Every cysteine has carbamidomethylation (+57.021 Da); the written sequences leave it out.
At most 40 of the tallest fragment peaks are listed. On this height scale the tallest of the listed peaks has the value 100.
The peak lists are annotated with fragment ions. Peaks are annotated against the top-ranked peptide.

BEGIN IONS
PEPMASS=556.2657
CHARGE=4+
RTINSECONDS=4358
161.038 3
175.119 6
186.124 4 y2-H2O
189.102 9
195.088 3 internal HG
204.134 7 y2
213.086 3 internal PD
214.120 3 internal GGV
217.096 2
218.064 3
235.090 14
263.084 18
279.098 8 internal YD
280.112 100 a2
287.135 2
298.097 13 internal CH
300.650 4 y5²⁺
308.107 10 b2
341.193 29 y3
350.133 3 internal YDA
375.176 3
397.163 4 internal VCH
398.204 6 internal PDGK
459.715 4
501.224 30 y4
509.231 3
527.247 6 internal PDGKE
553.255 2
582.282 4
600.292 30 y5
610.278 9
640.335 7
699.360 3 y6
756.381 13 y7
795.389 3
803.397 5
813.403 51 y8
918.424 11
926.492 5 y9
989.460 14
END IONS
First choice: CFPDGKELYDALGGVVCHGK, 90%
Modified residues: only the fixed ones | Molecular formula: C97H148N26O30S2 | Calculated monoisotopic mass: 2221.0296 Da | Intensity explained: 73% | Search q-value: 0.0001 | Residues whose order the peaks leave open: C1-F2, P3-A11, G19-K20

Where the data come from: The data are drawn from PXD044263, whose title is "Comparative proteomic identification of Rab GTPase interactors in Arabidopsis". Species of origin: Arabidopsis thaliana. The sample: strain: Col-0; material: roots; treatment: naphthyl acetic acid; dose: 5 µM; time: 3 days after treatment (17 days growth); medium: 0.3x Murashige and Skoog, 1% sucrose, liquid; extract: anti-GFP co-immunoprecipitation of crosslinked microsomes. Digestion of the proteins employed trypsin. Tandem mass spectra were obtained on Q Exactive.